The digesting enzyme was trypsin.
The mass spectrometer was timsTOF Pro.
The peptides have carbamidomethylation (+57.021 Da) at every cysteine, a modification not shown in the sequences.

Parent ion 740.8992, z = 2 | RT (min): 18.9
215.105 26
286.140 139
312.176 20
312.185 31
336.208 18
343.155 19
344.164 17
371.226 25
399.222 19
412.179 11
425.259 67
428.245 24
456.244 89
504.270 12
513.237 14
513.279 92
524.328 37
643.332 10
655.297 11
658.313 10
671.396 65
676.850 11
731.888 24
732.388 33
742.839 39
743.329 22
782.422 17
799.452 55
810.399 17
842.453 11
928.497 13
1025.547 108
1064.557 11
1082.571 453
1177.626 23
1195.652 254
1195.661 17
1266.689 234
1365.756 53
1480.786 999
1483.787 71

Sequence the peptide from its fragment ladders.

Since the precursor at m/z 740.8992 has charge 2+, its neutral mass is 1479.784 Da.

y series read C-terminus first; origin at water plus a proton (19.018):
y2 312.176: +293.158 = a gap that may be H + R (this step gives no order)
y3 425.259: +113.083 = L/I
y4 524.328: +99.069 = V
y5 671.396: +147.068 = F
y6 799.452: +128.056 = Q
y7 928.497: +129.045 = E
y8 1025.547: +97.050 = P
y9 1082.571: +57.024 = G
y10 1195.661: +113.090 = L/I
y11 1266.689: +71.028 = A
y12 1365.756: +99.067 = V
The gap from the last y ion to the whole peptide (MH+) is 115.04, which corresponds to D

Take a proton (1.007) as the start and read the b series from the N-terminus:
b2 215.105: +214.098 = a gap that may be D + V (this step gives no order)
b3 286.140: +71.035 = A
b4 399.222: +113.082 = L/I
b5 456.244: +57.022 = G
b? 810.399: +354.155 = an unread stretch

So far the sequence reads DVALGPEQFVL(293.158 Da), with masses in place of the unread parts. Read L as L or I.

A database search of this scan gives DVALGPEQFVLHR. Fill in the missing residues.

Gap 293.158 -> HR (293.160)
The peptide's calculated mass is 1479.783 Da.

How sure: firm, 99%
Fragment annotation: 1480.786 -> prec | 1082.571 -> y9 | 1266.689 -> y11 | 286.140 -> b3 | 1025.547 -> y8 | 513.279 -> y8++ | 456.244 -> b5 | 425.259 -> y3 | 671.396 -> y5 | 799.452 -> y6 | 1365.756 -> y12 | 524.328 -> y4 | 732.388 -> prec-NH3++ | 215.105 -> b2 | 371.226 -> a4 | 731.888 -> prec-H2O++ | 312.176 -> y2 | 399.222 -> b4 | 1195.661 -> y10 | 782.422 -> y6-NH3 | 810.399 -> b8 | 928.497 -> y7 | 504.270 -> y8-H2O++ | 412.179 -> internal-GPEQ | 1064.557 -> y9-H2O